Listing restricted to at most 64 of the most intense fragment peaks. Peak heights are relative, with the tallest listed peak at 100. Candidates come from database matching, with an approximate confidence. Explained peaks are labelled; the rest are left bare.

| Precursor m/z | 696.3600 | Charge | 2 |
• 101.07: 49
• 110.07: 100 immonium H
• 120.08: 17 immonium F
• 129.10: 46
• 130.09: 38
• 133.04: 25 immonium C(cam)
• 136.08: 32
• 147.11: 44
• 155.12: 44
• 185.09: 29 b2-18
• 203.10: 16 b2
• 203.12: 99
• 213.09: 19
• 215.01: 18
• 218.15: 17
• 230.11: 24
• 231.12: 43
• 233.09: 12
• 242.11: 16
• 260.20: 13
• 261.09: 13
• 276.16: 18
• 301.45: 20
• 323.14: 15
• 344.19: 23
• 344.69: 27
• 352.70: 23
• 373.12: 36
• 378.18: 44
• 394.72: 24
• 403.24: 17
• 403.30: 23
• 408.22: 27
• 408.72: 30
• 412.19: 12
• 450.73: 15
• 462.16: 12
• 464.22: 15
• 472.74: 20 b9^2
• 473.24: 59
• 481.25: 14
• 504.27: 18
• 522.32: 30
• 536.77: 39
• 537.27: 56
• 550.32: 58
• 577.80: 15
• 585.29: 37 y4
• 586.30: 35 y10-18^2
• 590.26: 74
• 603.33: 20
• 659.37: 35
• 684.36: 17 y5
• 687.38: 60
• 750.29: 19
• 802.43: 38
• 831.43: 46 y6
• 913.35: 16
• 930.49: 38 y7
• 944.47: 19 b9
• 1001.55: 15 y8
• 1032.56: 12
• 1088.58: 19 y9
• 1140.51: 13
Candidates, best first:
1. TTTSAVFVHC(+57.02)LR - 99%
Mods: carbamidomethylation on C10; Calculated monoisotopic mass: 1390.7027 Da; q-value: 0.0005

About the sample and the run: Organism: Sus scrofa domesticus. Cleaved with trypsin. Acquisition: HCD on Q Exactive HF.